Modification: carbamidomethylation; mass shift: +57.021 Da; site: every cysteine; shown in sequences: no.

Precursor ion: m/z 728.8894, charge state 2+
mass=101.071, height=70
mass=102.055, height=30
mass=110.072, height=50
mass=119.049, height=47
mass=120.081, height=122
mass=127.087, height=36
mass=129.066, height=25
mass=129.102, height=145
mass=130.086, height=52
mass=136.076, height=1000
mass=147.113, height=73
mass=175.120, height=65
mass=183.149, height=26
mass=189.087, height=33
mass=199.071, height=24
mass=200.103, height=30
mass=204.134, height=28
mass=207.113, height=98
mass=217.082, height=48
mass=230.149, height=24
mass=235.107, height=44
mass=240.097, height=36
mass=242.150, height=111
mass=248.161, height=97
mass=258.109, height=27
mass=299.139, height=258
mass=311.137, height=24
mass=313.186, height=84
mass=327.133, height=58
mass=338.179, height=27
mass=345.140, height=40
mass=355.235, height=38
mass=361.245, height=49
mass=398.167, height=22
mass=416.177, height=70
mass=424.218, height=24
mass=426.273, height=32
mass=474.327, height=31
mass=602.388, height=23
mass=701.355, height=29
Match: YYSEQAIQIITK
Confidence in the match: firm
Chemical formula: C67H105N15O21 | Monoisotopic mass: 1455.7609 Da | Error: +2.3 ppm | Intensity explained: 79% | Backbone bonds with an ion: 6 of 11 | Neutral mass: 1455.764 Da
Annotated peaks:
ion	m/z
y(1)	147.113
y(2)	248.161
y(3)	361.245
y(4)	474.327
y(5)	602.388
b(2)	327.133
y(1)-H2O	129.102
y(1)-NH3	130.086
y(2)-H2O	230.149
a(2)	299.139
int. SE-CO	189.087
int. SE-H2O	199.071
int. QA	200.103
int. SE	217.082
int. EQ-H2O	240.097
int. IQ	242.150
int. EQ	258.109
int. QAI	313.186
int. SEQ	345.140
int. IQI	355.235
int. SEQA	416.177
int. AIQI	426.273
imm Q	101.071
imm E	102.055
imm Y	136.076

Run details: Proteolytic enzyme: trypsin. MS/MS fragmentation: HCD.